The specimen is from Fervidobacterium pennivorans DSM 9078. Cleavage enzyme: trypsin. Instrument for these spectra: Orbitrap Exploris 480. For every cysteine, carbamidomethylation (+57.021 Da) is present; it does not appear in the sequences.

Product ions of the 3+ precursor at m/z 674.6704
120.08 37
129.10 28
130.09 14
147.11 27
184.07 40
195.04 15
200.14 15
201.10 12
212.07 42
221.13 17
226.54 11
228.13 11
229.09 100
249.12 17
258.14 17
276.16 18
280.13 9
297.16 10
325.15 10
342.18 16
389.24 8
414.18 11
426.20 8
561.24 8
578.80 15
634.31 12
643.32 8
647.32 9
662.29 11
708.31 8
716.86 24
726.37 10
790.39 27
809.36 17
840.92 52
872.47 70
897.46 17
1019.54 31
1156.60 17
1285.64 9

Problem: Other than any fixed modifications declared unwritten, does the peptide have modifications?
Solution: No, nothing to report.

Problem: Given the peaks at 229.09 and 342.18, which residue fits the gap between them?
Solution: A gap of 113.09 fits leucine or isoleucine (L/I), residue mass 113.08.

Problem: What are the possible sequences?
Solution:
* NNITFFEHFPKEEIEK - firm, 99%

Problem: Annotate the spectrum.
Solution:
ion	m/z
imm. F	120.08
y1-H2O	129.10
y1-NH3	130.09
y1	147.11
int(NI-CO)	200.14
a2	201.10
b2-NH3	212.07
int(TF-CO)	221.13
int(NI)	228.13
b2	229.09
int(TF)	249.12
y2-H2O	258.14
y2	276.16
b3-NH3	325.15
b3	342.18
y3	389.24
int(FEH)	414.18
b4-NH3	426.20
int(FFEH)	561.24
y9++	578.80
y10++	643.32
y5	647.32
y11++	716.86
int(PKEEIE)	726.37
y12++	790.39
y13++	840.92
y7	872.47
y14++	897.46
y8	1019.54
y9	1156.60
y10	1285.64